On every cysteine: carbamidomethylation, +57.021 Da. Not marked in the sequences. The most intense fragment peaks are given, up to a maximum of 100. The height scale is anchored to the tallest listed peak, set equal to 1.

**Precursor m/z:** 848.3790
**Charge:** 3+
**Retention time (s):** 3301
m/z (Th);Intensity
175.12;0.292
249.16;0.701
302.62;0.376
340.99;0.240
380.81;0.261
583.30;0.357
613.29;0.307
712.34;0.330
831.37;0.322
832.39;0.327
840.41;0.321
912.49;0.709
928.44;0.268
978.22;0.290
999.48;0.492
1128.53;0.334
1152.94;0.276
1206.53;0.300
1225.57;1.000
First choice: LYGGGHM[+15.9949]VPM[+15.9949]DQPESSLEFFNR 90%
Elemental formula: C111H163N29O36S2 | Intensity explained: 63% | Bonds covered: 8 of 21 | Protein match: Carboxypeptidase (ASPBRDRAFT_148929, A0A1L9UNY5) | Residues: 529-550 | Order taken from the database: L1-V8, M10-Q12, S15-L17, F19-N21
Matched peaks:
- y10, 1225.57
- a2, 249.16
- y8, 999.48
- y4, 583.30
- y9, 1128.53
- y5, 712.34
- b8, 831.37
- y10^2+, 613.29
- y21-H2O^2+, 1206.53
- y1, 175.12
- b9, 928.44

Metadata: Source species: Aspergillus brasiliensis CBS 101740. Shotgun proteomics compared Aspergillus brasiliensis conidia exposed to a high-fluence pulsed-light treatment (xenon lamp) with untreated conidia, to assess molecular alterations such as oxidative damage. Four biological replicates per condition, label-free. The sample: strain: CBS 101740; material: conidia; treatment: pulsed light; dose: 1.24 J/cm2. Cleavage enzyme: trypsin. The data come from Q Exactive HF.